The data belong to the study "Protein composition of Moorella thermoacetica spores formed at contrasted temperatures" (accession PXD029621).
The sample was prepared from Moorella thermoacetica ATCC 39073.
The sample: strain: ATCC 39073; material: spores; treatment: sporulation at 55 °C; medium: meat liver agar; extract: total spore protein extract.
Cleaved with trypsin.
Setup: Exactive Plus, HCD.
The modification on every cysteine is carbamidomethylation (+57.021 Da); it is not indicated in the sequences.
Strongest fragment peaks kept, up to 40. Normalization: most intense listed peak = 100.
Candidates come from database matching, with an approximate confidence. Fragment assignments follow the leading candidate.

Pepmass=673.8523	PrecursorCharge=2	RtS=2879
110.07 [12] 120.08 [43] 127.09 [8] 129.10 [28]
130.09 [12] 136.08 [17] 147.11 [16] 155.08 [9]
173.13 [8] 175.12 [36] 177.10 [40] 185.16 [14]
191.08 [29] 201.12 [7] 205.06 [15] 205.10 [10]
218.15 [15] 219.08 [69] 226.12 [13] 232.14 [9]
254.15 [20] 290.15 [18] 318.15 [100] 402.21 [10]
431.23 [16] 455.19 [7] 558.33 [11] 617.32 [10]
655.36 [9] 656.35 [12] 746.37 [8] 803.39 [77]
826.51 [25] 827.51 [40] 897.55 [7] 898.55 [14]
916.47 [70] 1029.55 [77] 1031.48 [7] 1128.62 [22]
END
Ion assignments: 175.12 -> y1 +R; 617.32 -> y5; 746.37 -> y6 +E; 803.39 -> y7 +G; 916.47 -> y8 +L; 1029.55 -> y9 +I; 1128.62 -> y10 +V; 219.08 -> b2 +M(ox)A; 318.15 -> b3 +V; 431.23 -> b4 +I; 155.08 -> b2-CH4SO; 254.15 -> b3-CH4SO; 191.08 -> a2; 290.15 -> a3
Likeliest peptide: M(ox)AVILGEEELAR
How sure: 0.99
Modifications: oxidation on M1 | Chemical formula: C57H99N15O20S | Share of listed intensity explained: 58% | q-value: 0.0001 | Residues the ladder does not order: M1-A2, E8-A11